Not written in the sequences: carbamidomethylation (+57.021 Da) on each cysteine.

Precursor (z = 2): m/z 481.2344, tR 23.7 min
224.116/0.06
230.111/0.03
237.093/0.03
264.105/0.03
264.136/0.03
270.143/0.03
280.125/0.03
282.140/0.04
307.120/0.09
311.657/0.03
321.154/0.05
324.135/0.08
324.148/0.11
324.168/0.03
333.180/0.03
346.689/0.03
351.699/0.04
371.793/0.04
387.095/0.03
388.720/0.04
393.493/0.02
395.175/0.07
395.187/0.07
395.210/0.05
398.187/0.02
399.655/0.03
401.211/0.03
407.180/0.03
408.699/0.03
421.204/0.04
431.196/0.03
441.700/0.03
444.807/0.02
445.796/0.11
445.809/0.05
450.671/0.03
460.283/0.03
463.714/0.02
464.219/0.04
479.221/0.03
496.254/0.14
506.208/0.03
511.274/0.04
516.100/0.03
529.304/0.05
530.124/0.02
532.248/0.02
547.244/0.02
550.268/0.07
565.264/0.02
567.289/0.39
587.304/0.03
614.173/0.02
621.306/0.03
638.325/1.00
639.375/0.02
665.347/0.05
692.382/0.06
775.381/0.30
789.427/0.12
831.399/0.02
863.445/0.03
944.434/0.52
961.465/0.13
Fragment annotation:
y4 496.254
y5 +A 567.289
y6 +A 638.325
y7 +H 775.381
b2 +WH 324.148
b3 +A 395.187
y2-NH3 321.154
y4-NH3 479.221
y5-NH3 550.268
y6-NH3 621.306
prec 961.465
Best match: WHAAGTYR
Match confidence: near certain
Molecular formula: C44H60N14O11
Precursor mass error: -2.4 ppm
Cleavages seen: 4 of 7
Precursor neutral mass: 960.454 Da
Order not shown by the fragments: G5-R8

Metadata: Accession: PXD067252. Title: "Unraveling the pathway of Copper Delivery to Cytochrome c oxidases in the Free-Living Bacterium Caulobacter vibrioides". This sample is of Caulobacter vibrioides NA1000 origin. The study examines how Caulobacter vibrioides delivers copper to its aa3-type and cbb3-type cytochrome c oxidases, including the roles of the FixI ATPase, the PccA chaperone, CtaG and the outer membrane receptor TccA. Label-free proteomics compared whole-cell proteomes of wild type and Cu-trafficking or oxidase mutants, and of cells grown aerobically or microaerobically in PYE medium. Protein digestion was performed with trypsin. The measurements were made on timsTOF Pro.